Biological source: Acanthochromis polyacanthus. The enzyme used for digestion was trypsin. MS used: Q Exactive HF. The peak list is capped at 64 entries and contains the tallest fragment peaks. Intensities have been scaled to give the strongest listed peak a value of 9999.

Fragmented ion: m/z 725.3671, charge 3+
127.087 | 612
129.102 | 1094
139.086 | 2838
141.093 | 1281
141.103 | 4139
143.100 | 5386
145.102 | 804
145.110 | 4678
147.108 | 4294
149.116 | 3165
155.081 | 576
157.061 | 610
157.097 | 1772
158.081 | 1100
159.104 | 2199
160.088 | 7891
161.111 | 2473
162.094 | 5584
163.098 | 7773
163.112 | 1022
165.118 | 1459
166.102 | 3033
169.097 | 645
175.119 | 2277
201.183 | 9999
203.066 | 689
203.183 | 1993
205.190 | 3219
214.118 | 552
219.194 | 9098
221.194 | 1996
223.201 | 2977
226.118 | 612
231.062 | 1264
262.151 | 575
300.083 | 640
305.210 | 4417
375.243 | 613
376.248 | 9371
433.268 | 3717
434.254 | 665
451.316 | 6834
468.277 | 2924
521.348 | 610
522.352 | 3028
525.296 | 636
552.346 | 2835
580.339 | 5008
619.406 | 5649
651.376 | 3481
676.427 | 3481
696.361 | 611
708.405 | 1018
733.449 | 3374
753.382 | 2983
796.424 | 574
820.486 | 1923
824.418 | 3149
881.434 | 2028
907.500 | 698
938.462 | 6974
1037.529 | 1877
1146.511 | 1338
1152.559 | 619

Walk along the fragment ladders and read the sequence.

Neutral mass 2173.079 Da (precursor m/z 725.3671, 3+).

y series from the C-terminal end, starting value H2O + H+ (19.018):
y1 451.316: +432.298 = K(+304.21)
y2 522.352: +71.036 = A
y3 619.406: +97.054 = P
y4 676.427: +57.021 = G
y5 733.449: +57.022 = G
y6 820.486: +87.037 = S
Spacing between the final y ion and MH+: 1353.60 = a gap (residues unknown)

The b series is read from the N-terminus and starts from a proton (1.007):
b1 468.277: +467.270 = Y with the terminal +304.21
b2 525.296: +57.019 = G
b? 696.361: +171.065 = tentatively G + N, order unknown
b? 753.382: +57.021 = G
b? 824.418: +71.036 = A
b? 881.434: +57.016 = G
b? 938.462: +57.028 = G
b? 1037.529: +99.067 = V
b? 1152.559: +115.030 = D

Given the precursor mass, the b ion at 1152.559 and the y ion at 820.486 break bonds that are 202.05 apart: tentatively D + S, order unknown

Sequence with mass gaps: [iTRAQ8plex]-YG{171.065}GAGGVD{202.05}SGGPAK[iTRAQ8plex].

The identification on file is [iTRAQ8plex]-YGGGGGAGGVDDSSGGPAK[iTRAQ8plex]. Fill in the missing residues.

171.065 Da is GGG, whose residues add up to 171.064.
202.05 Da is DS, whose residues add up to 202.059.
Whole peptide: calculated 2173.086 Da, measured 2173.079.

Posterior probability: 99%
Annotated peaks: int. GGV at 214.118 | int. GPA at 226.118 | cleaved tag at 305.210 | y1 at 451.316 | b1 at 468.277 | y2 at 522.352 | b2 at 525.296 | y3 at 619.406 | y4 at 676.427 | b5 at 696.361 | y5 at 733.449 | b6 at 753.382 | a7 at 796.424 | y6 at 820.486 | b7 at 824.418 | b8 at 881.434 | b9 at 938.462 | b10 at 1037.529 | b11 at 1152.559